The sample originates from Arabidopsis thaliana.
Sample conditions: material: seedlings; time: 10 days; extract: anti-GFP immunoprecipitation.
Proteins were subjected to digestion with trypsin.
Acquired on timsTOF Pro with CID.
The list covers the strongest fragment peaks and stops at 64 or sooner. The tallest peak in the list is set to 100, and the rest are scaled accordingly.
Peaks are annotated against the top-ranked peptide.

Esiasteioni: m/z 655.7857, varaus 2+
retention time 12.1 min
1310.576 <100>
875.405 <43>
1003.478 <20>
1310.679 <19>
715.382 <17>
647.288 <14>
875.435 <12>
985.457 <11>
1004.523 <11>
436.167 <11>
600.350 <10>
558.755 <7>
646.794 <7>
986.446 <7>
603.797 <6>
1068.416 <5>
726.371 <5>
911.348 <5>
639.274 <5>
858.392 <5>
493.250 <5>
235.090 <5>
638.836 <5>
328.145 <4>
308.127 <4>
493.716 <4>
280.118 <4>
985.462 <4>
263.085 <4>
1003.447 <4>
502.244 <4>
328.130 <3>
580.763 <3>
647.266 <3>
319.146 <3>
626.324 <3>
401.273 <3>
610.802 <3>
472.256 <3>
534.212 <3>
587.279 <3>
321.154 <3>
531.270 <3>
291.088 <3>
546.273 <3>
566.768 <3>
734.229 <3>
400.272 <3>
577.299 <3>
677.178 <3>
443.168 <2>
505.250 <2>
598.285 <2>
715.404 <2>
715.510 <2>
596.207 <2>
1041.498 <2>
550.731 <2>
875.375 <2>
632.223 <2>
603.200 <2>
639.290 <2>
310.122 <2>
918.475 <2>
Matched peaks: 400.272 is y3 +RPK | 600.350 is y5 +EA | 715.382 is y6 +D | 875.405 is y7 +C(cam) | 1003.478 is y8 +Q | 502.244 is y8²⁺ | 436.167 is b3 +C(cam)FQ | 596.207 is b4 +C(cam) | 534.212 is b8²⁺ | 858.392 is y7-NH3 | 985.457 is y8-H2O | 986.446 is y8-NH3 | 493.716 is y8-NH3²⁺ | 566.768 is y9-H2O²⁺ | 280.118 is a2 | 646.794 is precursor-H2O²⁺ | 647.266 is precursor-NH3²⁺ | 1310.576 is precursor
Best candidate: C(cam)FQC(cam)DEARPK, probability 99%
PTMs: carbamidomethylation on C1 and carbamidomethylation on C4
Formula: C53H83N17O18S2
Calculated monoisotopic mass: 1309.5543 Da
Precursor mass error: +1.9 ppm
Precursor neutral mass: 1309.557 Da
Stretches of unproven order: C1-F2, E6-A7, P9-K10